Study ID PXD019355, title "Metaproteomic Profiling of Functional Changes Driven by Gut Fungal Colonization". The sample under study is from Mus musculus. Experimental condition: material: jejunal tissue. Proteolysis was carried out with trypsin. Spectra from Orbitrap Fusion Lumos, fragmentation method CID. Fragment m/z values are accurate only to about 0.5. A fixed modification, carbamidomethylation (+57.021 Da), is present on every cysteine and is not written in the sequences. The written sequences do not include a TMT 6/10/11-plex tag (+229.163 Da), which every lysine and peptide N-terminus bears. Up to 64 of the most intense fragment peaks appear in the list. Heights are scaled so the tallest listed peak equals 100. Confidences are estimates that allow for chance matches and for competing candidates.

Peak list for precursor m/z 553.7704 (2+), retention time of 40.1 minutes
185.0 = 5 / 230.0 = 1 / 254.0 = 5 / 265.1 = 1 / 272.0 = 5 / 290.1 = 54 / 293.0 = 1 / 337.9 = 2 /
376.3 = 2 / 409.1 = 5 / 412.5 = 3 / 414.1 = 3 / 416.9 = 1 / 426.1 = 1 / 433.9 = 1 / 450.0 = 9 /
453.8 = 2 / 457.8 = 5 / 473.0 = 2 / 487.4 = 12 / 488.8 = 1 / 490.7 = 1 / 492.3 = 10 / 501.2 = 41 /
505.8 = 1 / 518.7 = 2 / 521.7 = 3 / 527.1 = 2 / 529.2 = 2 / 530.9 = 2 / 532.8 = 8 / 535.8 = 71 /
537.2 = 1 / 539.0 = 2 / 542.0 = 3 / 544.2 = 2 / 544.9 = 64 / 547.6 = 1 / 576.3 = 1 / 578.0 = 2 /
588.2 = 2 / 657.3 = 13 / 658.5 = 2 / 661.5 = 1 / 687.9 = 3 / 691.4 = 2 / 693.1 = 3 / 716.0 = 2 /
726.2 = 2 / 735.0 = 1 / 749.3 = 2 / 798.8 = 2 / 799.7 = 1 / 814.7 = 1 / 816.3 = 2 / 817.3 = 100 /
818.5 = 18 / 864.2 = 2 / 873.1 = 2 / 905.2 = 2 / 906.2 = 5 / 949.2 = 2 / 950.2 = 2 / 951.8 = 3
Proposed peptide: IADQCPSS
Confidence: 95%
Mods: only the fixed ones; Molecular formula: C42[13C]4H76N11[15N]O17S; Calculated mass: 1105.5277 Da; Precursor error: -1.3 ppm; Explained intensity: 60%; Backbone bonds with an ion: 4 of 7; Protein: Fructose-bisphosphate aldolase B (Aldob, Q91Y97); Measured neutral mass: 1105.526 Da; Order not fixed by the main ion series: I1-A2, P6-S8
Fragment matches: 290.1 [y3+]; 450.0 [y4+]; 578.0 [y5+]; 693.1 [y6+]; 414.1 [b2+]; 657.3 [b4+]; 817.3 [b5+]; 272.0 [y3-H2O+]; 501.2 [a3+]; 544.9 [precursor-H2O++]; 818.5 [b5+ 13C]